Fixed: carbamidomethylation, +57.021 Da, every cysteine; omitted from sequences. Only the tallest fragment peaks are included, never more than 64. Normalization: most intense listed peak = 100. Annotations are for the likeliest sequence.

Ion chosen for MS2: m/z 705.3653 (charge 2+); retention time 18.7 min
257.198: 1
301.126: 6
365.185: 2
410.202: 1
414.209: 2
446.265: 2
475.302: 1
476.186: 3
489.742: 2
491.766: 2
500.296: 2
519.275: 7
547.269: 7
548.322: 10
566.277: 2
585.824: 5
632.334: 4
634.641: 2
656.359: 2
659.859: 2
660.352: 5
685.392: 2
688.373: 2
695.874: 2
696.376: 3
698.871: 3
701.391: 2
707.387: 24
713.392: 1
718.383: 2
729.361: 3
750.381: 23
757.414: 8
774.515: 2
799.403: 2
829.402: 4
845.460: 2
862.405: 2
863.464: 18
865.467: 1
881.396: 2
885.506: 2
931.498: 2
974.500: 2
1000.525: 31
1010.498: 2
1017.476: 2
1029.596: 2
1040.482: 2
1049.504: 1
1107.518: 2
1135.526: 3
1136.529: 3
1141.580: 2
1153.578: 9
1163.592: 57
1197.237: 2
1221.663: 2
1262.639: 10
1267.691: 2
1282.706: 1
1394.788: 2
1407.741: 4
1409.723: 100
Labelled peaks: y2-H2O 257.198, b6-H2O^2+ 365.185, b3 410.202, y8-H2O^2+ 491.766, a4 519.275, b4 547.269, y4 548.322, b5 660.352, b6-H2O 729.361, y6 750.381, y7-H2O 845.460, b7 862.405, y7 863.464, y8 1000.525, b9 1135.526, b9 M+1 1136.529, y9 1163.592, y10 1262.639, parent 1409.723
Ranked matches:
* FVYHLSDLCKK (99%)
Mods: only the fixed ones
Monoisotopic mass: 1408.7173 Da
Precursor error: -0.9 ppm
Share of listed intensity explained: 69%
Backbone bonds with an ion: 7 of 10
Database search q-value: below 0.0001
Protein match: Immunoglobulin J chain (JCHAIN, P01591)
Protein's organism: Homo sapiens
Measured neutral mass: 1408.716 Da
Stretches of unproven order: S6-D7, L8-C9

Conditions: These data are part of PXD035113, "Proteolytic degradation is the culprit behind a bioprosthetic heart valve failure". Source organism: Homo sapiens. enzyme=trypsin. Analysis was carried out on maXis.